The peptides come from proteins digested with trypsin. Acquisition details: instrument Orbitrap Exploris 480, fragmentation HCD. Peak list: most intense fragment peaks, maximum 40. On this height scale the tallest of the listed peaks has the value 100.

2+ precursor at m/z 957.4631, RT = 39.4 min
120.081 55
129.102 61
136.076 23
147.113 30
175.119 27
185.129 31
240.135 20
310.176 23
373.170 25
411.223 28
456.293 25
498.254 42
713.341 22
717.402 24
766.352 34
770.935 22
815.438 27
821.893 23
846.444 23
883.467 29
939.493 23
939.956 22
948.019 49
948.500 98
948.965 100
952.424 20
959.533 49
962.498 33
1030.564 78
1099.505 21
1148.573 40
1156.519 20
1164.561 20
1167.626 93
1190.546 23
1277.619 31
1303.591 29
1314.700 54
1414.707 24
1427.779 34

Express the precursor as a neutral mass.
Neutral mass: 1912.912 Da; formula: (m/z − 1.00728) × 2.

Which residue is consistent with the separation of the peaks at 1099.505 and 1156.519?
With a residue mass of 57.021, glycine (G) matches the gap of 57.014.

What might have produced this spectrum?
1. ASINNHEWFGFLSTYK: 0.99

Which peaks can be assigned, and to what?
imm F	120.081
y1-H2O	129.102
imm Y	136.076
y1	147.113
y2	310.176
y3	411.223
y4	498.254
b7	766.352
y7	815.438
y13++	821.893
prec-NH3++	948.965
b8	952.424
y8	962.498
b9	1099.505
y9	1148.573
b10	1156.519
y10	1277.619
b11	1303.591
y11	1414.707

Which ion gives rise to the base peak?
Identity of m/z 948.965: prec-NH3++ - the whole peptide after loss of ammonia.

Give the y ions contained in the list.
y1, y2, y3, y4, y7, y8, y9, y10, y11 and y13.

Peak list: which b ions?
b7, b8, b9, b10 and b11.

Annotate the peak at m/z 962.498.
m/z 962.498 is identified as y8, representing the last 8 residues (FGFLSTYK), charge 1+.